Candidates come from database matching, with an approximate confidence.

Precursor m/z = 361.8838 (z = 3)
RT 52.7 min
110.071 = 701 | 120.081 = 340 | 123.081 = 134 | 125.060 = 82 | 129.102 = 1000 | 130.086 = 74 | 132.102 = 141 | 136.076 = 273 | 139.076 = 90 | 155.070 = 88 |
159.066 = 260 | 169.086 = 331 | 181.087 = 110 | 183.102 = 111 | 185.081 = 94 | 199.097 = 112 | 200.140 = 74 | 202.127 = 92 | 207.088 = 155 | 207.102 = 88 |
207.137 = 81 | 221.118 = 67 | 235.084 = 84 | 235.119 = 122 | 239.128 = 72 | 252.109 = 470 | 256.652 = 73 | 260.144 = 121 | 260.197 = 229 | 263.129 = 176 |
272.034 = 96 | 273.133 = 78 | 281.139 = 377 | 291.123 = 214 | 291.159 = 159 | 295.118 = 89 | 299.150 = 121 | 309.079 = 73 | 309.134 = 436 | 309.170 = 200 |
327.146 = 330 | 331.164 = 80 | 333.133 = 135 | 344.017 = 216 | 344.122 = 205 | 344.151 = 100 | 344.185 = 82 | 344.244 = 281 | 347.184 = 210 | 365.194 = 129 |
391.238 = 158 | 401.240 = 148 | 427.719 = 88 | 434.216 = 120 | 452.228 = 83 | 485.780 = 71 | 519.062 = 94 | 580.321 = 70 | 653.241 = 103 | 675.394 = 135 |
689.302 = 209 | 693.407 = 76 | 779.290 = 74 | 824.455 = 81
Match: HNLSKIMKL (99%)
Mods: none
Calculated monoisotopic mass: 1082.6270 Da
Error: +2.3 ppm
Bond coverage: 7 of 8
From protein: DNA repair protein RAD50 (RAD50, Q92878)
Protein positions: 260-268
Neutral mass: 1082.630 Da
Order taken from the database: H1-N2
Interpreted peaks: 110.071: imm. H, 132.102: y_1, 183.102: b_3^2+, 235.084: b_2-NH3, 252.109: b_2, 260.197: y_2, 347.184: b_3-H2O, 365.194: b_3, 391.238: y_3, 434.216: b_4-H2O, 452.228: b_4, 580.321: b_5, 675.394: b_6-H2O, 693.407: b_6

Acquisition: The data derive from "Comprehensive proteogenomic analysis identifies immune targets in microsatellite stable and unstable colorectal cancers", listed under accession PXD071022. The origin of the sample is Homo sapiens. Conditions of this sample: material: primary tumor tissue (colon); clinical group: colorectal adenocarcinoma; extract: HLA class I peptides (W6/32 immunoprecipitation). The experiment did not involve protease digestion of the sample. The instrument used was Orbitrap Ascend.